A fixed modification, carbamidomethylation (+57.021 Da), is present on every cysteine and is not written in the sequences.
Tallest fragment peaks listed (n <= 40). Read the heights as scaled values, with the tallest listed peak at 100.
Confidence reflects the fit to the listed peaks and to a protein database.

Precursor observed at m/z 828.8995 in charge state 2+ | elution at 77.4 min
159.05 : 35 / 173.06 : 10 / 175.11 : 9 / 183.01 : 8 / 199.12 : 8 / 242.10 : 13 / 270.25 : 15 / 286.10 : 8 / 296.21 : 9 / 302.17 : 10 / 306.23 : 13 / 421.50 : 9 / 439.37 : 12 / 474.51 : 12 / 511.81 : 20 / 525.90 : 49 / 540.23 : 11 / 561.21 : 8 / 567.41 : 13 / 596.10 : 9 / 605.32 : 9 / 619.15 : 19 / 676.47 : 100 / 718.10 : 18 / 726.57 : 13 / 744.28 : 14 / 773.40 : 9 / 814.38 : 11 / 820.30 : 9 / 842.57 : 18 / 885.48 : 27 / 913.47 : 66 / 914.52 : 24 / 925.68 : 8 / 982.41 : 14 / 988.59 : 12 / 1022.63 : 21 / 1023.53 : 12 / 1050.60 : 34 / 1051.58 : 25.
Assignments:
159.05: W immonium
270.25: b2
306.23: y2
525.90: b9 2+
567.41: b5
676.47: b11 2+
744.28: y5
842.57: b7
913.47: b8
914.52: b8 iso1
1022.63: a9
1050.60: b9
1051.58: b9 iso1
Call: RLPAEQFAHWDTW 0.99
PTMs: none; Theoretical neutral mass: 1655.7845 Da; Error: -0.0 ppm; Share of listed intensity explained: 57%; Bond coverage: 6 of 12; Source protein: Nitroreductase (MSMEI_1596, I7G631); Protein positions: 201-213; Residues whose order the peaks leave open: R1-L2, P3-E5, Q6-F7, W10-D11, T12-W13

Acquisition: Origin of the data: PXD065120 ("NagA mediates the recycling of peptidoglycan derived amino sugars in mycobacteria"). The sample was prepared from Mycolicibacterium smegmatis. The sample: material: whole cells; medium: Middlebrook 7H9; time: mid-exponential phase (OD600 0.8); genotype: nagA deletion mutant. The digesting enzyme was trypsin. The experiment used Orbitrap Fusion as its mass spectrometer. Fragment tolerance: 0.5 m/z.